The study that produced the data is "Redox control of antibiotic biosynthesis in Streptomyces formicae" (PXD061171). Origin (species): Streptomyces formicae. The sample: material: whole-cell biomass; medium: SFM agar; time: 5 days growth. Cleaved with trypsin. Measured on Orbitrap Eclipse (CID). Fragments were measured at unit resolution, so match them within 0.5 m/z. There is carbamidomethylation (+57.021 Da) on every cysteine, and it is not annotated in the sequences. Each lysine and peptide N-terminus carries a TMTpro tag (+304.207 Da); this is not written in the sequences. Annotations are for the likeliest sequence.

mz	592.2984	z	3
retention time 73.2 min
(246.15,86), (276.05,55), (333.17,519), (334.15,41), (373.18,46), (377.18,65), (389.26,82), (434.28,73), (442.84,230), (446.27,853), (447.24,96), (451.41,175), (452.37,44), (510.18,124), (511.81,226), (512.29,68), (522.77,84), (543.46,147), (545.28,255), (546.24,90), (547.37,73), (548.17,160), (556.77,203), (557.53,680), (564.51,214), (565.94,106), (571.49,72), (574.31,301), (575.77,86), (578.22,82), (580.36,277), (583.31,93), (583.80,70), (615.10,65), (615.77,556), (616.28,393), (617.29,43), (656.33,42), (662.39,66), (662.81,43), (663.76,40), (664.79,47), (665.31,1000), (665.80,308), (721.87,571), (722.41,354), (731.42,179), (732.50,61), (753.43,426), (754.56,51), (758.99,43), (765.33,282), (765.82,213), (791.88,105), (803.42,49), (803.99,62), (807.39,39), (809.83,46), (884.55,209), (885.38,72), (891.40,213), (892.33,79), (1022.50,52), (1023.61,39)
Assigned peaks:
* 246.15 = y2+
* 333.17 = y3+
* 434.28 = b1+
* 442.84 = b5++
* 446.27 = y4+
* 447.24 = y4+ iso1
* 511.81 = y9++
* 522.77 = b6++
* 545.28 = y5+
* 546.24 = y5+ iso1
* 580.36 = b7++
* 615.77 = b8++
* 656.33 = b9-H2O++
* 662.39 = y12-H2O++
* 665.31 = b9++
* 721.87 = b10++
* 731.42 = y7+
* 732.50 = y7+ iso1
* 753.43 = b4+
* 754.56 = b4+ iso1
* 765.33 = b11++
* 791.88 = b12-H2O++
* 884.55 = b5+
* 885.38 = b5+ iso1
* 891.40 = y8+
* 892.33 = y8+ iso1
* 1022.50 = y9+
* 1023.61 = y9+ iso1
First choice: EVGYMCDAVLSAR (high, 99%)
Chemical formula: C69[13C]7H124N18[15N]2O24S2
Calculated monoisotopic mass: 1773.8714 Da
Error: +1.1 ppm
Taxon: Streptomyces formicae
Observed mass: 1773.873 Da
Order taken from the database: V2-Y4, A12-R13